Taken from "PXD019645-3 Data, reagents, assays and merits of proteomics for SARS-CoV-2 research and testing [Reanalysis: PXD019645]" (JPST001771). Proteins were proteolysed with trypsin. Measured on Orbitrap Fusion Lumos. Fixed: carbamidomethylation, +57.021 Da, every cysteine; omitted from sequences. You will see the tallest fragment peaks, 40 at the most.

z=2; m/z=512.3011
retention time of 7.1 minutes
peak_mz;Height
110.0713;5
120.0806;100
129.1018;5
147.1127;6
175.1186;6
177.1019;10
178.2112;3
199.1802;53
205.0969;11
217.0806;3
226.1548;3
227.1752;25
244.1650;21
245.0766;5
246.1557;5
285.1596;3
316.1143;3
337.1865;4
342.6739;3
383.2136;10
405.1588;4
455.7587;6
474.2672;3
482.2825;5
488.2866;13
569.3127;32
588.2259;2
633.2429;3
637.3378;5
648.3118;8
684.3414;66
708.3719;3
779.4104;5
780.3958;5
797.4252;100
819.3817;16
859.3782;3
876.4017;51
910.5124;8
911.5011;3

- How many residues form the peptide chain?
  9 residues.

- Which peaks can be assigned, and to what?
  110.0713: imm. H | 175.1186: y1 | 199.1802: a2 | 227.1752: b2 | 246.1557: y2 | 285.1596: y5++ | 342.6739: y6++ | 383.2136: y3 | 455.7587: y8++ | 482.2825: y4 | 569.3127: y5 | 684.3414: y6 | 779.4104: y7-H2O | 780.3958: y7-NH3 | 797.4252: y7 | 910.5124: y8

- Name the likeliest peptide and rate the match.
  1) LLIDSVHAR | 99%

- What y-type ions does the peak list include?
  y1, y2, y3, y4, y5, y6, y7 and y8.